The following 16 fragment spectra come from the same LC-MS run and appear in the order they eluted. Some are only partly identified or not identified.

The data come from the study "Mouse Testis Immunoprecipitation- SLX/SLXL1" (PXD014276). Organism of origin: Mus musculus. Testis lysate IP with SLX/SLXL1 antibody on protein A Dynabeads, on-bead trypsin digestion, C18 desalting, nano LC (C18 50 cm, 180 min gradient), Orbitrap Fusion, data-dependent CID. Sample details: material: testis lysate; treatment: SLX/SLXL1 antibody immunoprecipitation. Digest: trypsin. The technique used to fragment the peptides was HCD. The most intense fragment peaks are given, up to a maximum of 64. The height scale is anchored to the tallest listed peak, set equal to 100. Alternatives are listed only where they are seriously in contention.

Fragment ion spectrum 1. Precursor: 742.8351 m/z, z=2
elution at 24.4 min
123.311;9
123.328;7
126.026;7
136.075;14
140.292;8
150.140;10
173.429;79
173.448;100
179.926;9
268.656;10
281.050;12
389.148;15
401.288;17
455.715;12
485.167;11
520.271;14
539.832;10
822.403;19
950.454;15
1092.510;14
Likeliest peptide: ENYQQSSQSSQAK (confidence 90%)
Stretches of unproven order: E1-Q4, S6-Q8, S9-K13
Peaks accounted for:
- y5, 520.271
- y8, 822.403
- y9, 950.454
- b3-18, 389.148
- immonium Y, 136.075

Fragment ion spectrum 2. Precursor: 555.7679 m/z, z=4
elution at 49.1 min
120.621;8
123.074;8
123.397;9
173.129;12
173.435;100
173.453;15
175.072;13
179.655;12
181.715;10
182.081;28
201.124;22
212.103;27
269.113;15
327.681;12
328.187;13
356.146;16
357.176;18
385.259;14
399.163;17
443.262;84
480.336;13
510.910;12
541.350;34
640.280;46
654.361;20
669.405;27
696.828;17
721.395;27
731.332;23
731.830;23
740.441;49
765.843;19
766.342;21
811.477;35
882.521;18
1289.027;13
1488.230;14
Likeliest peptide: SSHSIC[Carbamidomethyl]NVQHELSSPNPAQK (confidence 90%)
Stretches of unproven order: H3-S4, I5-E11, P15-N16, P17-K20
Peaks accounted for:
- y4, 443.262
- y6, 654.361
- y6(2+), 327.681
- b2, 175.072
- b4, 399.163
- b11(2+), 640.280
- b12(2+), 696.828
- b13-18(2+), 731.332
- b13-17(2+), 731.830

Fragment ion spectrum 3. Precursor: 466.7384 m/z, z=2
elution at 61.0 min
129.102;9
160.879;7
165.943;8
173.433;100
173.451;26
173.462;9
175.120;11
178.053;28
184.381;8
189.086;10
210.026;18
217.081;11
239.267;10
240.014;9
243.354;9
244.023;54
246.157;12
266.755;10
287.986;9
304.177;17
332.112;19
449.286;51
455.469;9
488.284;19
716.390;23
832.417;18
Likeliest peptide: TDDLLEAR (confidence 99%)
Stretches of unproven order: T1-D2, L5-E6
Peaks accounted for:
- y1, 175.120
- y2, 246.157
- y4, 488.284
- y6, 716.390
- b2, 217.081
- b3, 332.112
- a2, 189.086

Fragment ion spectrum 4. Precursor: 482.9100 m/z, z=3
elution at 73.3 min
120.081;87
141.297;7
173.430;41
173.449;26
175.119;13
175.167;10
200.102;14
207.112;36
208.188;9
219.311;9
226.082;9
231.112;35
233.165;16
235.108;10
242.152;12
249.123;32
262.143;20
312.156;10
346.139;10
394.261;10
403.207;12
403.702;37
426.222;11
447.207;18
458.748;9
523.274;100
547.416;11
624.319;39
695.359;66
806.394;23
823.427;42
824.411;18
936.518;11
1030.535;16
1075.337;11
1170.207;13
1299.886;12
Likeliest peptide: EFSFIQATPHNR (confidence 99%)
Stretches of unproven order: E1-F4, H10-N11
Peaks accounted for:
- y1, 175.119
- y3, 426.222
- y4, 523.274
- y4(2+), 262.143
- y5, 624.319
- y6, 695.359
- y7, 823.427
- y8, 936.518
- y7-17, 806.394
- y7-18(2+), 403.207
- y7-17(2+), 403.702
- b3-18, 346.139
- a2, 249.123
- internal-QA, 200.102
- internal-FS-28, 207.112
- internal-FS, 235.108
- internal-IQ, 242.152
- immonium F, 120.081

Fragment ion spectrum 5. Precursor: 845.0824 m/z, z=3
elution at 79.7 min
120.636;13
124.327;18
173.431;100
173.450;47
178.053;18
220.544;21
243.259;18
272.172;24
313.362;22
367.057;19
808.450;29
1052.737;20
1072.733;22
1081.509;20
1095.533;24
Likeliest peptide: DQKPDQDQVTGIIENQDSIHPR (confidence 60%)
Peaks accounted for:
- y2, 272.172
- y9, 1095.533
- y19(2+), 1081.509

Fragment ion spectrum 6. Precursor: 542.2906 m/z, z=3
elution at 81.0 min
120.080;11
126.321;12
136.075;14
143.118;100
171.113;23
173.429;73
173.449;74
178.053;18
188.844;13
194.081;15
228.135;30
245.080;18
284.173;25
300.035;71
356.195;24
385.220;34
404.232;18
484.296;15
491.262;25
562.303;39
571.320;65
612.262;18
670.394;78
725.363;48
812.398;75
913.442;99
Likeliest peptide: VQQLEEDIVSVTHK (confidence 99%)
Stretches of unproven order: V1-Q2, L4-I8, H13-K14
Peaks accounted for:
- y2, 284.173
- y3, 385.220
- y4, 484.296
- y5, 571.320
- y6, 670.394
- b2, 228.135
- b3, 356.195

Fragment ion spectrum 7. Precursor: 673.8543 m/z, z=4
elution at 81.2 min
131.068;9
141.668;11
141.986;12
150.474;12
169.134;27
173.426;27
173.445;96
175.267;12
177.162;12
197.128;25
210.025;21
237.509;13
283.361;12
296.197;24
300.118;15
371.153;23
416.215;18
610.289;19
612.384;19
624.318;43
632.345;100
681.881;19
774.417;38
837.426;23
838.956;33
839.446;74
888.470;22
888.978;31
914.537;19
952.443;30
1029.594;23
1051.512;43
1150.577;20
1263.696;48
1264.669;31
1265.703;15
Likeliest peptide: ESTALTSNLVEGQVPHDSSKPLVAGR (confidence 90%)
Stretches of unproven order: E1-L9, G12-Q13, P15-D17, S18-K20, P21-R26
Peaks accounted for:
- y6, 612.384
- y9, 914.537
- y12, 1263.696
- y12(2+), 632.345
- y13(2+), 681.881
- y15(2+), 774.417
- y16(2+), 838.956
- y17(2+), 888.470
- b3-18, 300.118
- b4-18, 371.153
- internal-LTSN, 416.215
- y17(2+)+i, 888.978

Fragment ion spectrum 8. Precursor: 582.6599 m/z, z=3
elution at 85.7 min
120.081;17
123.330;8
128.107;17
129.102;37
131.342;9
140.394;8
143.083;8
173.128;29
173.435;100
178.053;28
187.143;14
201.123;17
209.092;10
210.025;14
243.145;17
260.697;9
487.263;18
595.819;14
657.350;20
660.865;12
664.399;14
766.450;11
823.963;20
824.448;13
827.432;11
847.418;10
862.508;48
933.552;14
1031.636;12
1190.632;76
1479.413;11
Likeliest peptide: VTLNKPC[Carbamidomethyl]APTVTFGIK (confidence 90%)
Stretches of unproven order: L3-K5, P6-C7, P9-T10, V11-K16
Peaks accounted for:
- y6, 664.399
- y8, 862.508
- y9, 933.552
- y11, 1190.632
- y11(2+), 595.819
- y15(2+), 823.963
- b2, 201.123
- y1-18, 129.102
- a2, 173.128
- immonium F, 120.081

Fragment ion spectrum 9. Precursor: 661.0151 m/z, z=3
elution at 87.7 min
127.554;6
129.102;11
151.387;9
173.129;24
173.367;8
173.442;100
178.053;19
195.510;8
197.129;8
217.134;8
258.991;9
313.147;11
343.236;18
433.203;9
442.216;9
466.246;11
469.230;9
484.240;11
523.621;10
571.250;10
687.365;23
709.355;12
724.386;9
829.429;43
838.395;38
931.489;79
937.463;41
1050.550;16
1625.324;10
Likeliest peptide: KPEEPQEVLPFSEGAPVK (confidence 90%)
Stretches of unproven order: K1-E4, P5-Q6, P10-F11, S12-A15, P16-K18
Peaks accounted for:
- y3, 343.236
- y7, 687.365
- y9, 931.489
- y9(2+), 466.246
- b4, 484.240
- b6, 709.355
- b7, 838.395
- b8, 937.463
- b8(2+), 469.230
- b9, 1050.550
- y1-18, 129.102
- internal-PV, 197.129

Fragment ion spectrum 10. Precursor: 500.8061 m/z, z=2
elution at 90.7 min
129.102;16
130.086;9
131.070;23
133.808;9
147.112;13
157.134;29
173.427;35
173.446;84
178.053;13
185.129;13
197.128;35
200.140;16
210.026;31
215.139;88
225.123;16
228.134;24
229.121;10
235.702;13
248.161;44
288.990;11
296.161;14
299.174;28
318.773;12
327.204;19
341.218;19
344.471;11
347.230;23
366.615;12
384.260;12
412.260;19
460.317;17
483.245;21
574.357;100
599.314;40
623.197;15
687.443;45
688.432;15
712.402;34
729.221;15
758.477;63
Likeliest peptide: ELAINLVTK (confidence 99%)
Stretches of unproven order: E1-L2
Peaks accounted for:
- y1, 147.112
- y2, 248.161
- y3, 347.230
- y4, 460.317
- y5, 574.357
- y6, 687.443
- y7, 758.477
- y1-18, 129.102
- y1-17, 130.086
- b2-18, 225.123
- b3-18, 296.161
- a2, 215.139
- internal-LA-28, 157.134
- internal-LA, 185.129
- internal-IN-28, 200.140
- internal-IN, 228.134
- internal-AIN, 299.174
- internal-NLV, 327.204
- internal-INL, 341.218

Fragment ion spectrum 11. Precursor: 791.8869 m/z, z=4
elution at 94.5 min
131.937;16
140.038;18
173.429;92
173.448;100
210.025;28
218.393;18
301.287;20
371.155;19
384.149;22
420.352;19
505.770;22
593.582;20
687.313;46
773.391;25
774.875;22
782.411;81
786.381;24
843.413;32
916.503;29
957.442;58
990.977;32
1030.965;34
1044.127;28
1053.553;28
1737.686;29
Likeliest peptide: HYGLSEVGNINSSQDPNGELHGQNVLMVR (confidence 90%)
Stretches of unproven order: H1-E6, I10-N11, S12-D15, P16-L20, G22-R29
Peaks accounted for:
- y8, 916.503
- y9, 1053.553
- y14(2+), 782.411
- y18(2+), 990.977
- b6, 687.313
- b7, 786.381
- b8, 843.413
- b9, 957.442
- y14-18(2+), 773.391

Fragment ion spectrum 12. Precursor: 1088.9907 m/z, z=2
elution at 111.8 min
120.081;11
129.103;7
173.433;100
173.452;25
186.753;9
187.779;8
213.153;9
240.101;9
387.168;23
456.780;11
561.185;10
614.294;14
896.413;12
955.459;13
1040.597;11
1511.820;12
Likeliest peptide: [Gln->pyro-Glu]-QQFLNMTNFDHQNSENVK (confidence 60%)
Peaks accounted for:
- y8, 955.459
- b2, 240.101
- b3, 387.168
- b5, 614.294
- y1-18, 129.103
- immonium F, 120.081

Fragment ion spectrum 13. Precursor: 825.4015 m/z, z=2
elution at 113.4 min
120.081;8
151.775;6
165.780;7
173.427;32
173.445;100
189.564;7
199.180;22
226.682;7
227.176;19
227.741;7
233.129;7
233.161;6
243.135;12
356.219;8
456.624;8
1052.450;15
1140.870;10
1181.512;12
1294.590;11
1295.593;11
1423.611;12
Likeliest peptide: ILELEDDIQTMSDK (confidence 90%)
Stretches of unproven order: D6-K14
Peaks accounted for:
- y9, 1052.450
- y10, 1181.512
- y11, 1294.590
- y12, 1423.611
- b2, 227.176
- b3, 356.219
- a2, 199.180
- y11+i, 1295.593

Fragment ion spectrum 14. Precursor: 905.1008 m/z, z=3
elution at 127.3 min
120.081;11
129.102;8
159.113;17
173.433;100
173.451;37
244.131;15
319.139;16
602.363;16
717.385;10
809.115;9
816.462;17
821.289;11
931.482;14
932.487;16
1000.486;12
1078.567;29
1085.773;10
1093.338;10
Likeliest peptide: SVGLM[Oxidation]NLETNNSDMLFDVDGELRK (confidence 50%) or SVGLMNLETNNSDM[Oxidation]LFDVDGELRK (confidence 40%)
Positional isomers that this scan does not fully resolve.
Peaks accounted for under the best match:
- y5, 602.363
- y6, 717.385
- y7, 816.462
- y8, 931.482
- y9, 1078.567
- b3, 244.131
- y1-18, 129.102
- a2, 159.113
- immonium F, 120.081
- y8+i, 932.487

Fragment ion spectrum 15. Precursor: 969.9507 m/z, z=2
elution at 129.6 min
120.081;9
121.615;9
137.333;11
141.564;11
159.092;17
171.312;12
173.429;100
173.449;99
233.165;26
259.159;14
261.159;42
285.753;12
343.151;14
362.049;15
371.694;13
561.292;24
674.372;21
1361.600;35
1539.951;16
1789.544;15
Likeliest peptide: LFMWGDNSEGQIGLEDK (confidence 90%)
Stretches of unproven order: L1-F2, M3-W4, G5-Q11, G13-K17
Peaks accounted for:
- y5, 561.292
- y6, 674.372
- y13, 1361.600
- b2, 261.159
- a2, 233.165
- immonium F, 120.081
- immonium W, 159.092

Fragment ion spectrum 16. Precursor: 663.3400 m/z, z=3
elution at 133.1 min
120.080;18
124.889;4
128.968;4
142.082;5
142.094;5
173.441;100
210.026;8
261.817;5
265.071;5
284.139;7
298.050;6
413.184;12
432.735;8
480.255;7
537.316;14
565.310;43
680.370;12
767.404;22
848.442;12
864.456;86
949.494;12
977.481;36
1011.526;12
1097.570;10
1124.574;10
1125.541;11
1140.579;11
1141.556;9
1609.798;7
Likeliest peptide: DRPPVPWEFPSSLAFSR (confidence 90%)
Stretches of unproven order: D1-V5, P6-W7, S12-L13, A14-R17
Peaks accounted for:
- y4, 480.255
- y6, 680.370
- y7, 767.404
- y8, 864.456
- y8(2+), 432.735
- y9, 1011.526
- y10, 1140.579
- b5, 565.310
- b7, 848.442
- b8, 977.481
- b9, 1124.574
- a5, 537.316
- a8, 949.494
- internal-PW, 284.139
- internal-PWE, 413.184
- immonium F, 120.080